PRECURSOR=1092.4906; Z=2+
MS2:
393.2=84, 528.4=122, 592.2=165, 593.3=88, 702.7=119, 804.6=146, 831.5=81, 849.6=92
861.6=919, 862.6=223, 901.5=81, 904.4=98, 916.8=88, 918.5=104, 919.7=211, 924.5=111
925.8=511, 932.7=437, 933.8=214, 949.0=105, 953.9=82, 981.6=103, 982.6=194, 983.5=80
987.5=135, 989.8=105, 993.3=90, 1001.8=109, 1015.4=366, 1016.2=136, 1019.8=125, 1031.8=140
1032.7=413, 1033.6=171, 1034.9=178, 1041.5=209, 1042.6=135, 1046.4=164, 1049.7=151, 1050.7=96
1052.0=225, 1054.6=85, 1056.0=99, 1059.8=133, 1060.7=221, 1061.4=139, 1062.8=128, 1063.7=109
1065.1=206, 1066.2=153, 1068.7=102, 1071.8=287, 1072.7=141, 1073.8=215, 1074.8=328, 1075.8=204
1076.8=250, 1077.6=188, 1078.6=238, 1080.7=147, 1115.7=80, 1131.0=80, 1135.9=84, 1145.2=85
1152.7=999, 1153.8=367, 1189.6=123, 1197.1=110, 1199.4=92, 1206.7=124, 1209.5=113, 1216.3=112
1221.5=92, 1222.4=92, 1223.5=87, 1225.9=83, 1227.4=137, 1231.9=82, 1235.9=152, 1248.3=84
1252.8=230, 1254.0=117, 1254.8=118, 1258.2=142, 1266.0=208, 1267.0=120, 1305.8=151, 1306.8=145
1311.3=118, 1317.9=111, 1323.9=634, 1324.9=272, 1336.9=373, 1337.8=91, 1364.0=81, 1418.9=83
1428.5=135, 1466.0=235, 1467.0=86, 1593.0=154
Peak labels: 804.6 [y7], 861.6 [y8], 932.7 [y9], 1152.7 [y11], 1336.9 [y13], 1466.0 [y14], 925.8 [y17++], 919.7 [b8], 1032.7 [b9], 1252.8 [b11], 1323.9 [b12], 1593.0 [b15], 831.5 [b7-NH3], 1071.8 [b10-H2O], 1305.8 [b12-H2O], 862.6 [y8 isotope], 933.8 [y9 isotope], 1033.6 [b9 isotope], 1153.8 [y11 isotope], 1254.0 [b11 isotope], 1306.8 [b12-H2O isotope], 1324.9 [b12 isotope], 1337.8 [y13 isotope], 1467.0 [y14 isotope]
Proposed sequence: GYNPTWEAIGYAGPDPNSM[Oxidation]K
Assignment confidence: firm, 99%
Modified residues: oxidation on M19; Molecular formula: C97H138N24O32S; Calculated mass: 2182.9630 Da; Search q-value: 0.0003; Order not fixed by the main ion series: G1-N3, P4-W6, G10-Y11, P14-D15, P16-K20

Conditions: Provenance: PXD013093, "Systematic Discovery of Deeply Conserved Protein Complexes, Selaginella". Organism: Selaginella moellendorffii. The protein sample was treated with trypsin for digestion. The experiment used Orbitrap Fusion Lumos as its mass spectrometer. Expect fragment mass errors of up to 0.5 m/z.